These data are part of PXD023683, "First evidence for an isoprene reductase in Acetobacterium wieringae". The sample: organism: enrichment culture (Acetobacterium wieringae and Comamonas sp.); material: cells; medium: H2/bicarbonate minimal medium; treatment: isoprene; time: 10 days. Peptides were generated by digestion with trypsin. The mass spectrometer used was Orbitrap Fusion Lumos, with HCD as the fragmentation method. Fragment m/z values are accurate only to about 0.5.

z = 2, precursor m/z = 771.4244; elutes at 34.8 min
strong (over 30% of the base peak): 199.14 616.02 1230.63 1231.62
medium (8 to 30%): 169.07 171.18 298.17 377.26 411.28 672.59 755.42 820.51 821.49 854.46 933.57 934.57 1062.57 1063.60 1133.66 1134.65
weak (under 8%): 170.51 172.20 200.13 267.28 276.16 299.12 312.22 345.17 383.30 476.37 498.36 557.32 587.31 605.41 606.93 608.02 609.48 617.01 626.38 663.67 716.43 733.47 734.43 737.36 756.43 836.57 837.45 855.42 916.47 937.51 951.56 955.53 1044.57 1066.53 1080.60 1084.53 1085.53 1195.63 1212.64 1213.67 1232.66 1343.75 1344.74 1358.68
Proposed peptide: VVIPAELSQEVTEK (very high, 99%)
Mods: none; Monoisotopic mass: 1540.8348 Da; Precursor mass error: -0.4 ppm; Backbone bonds with an ion: 11 of 13; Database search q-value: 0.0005; Residues whose order the peaks leave open: E13-K14
Peak annotations:
| m/z | ion |
|---|---|
| 276.16 | y2 |
| 377.26 | y3 |
| 476.37 | y4 |
| 605.41 | y5 |
| 733.47 | y6 |
| 820.51 | y7 |
| 933.57 | y8 |
| 1062.57 | y9 |
| 1133.66 | y10 |
| 1230.63 | y11 |
| 616.02 | y11^2 |
| 1343.75 | y12 |
| 672.59 | y12^2 |
| 199.14 | b2 |
| 312.22 | b3 |
| 609.48 | b6 |
| 937.51 | b9 |
| 1066.53 | b10 |
| 587.31 | y5-H2O |
| 716.43 | y6-NH3 |
| 916.47 | y8-NH3 |
| 1044.57 | y9-H2O |
| 1212.64 | y11-H2O |
| 606.93 | y11-H2O^2 |
| 171.18 | a2 |
| 734.43 | y6 M+1 |
| 821.49 | y7 M+1 |
| 934.57 | y8 M+1 |
| 1063.60 | y9 M+1 |
| 1134.65 | y10 M+1 |
| 1231.62 | y11 M+1 |
| 1344.74 | y12 M+1 |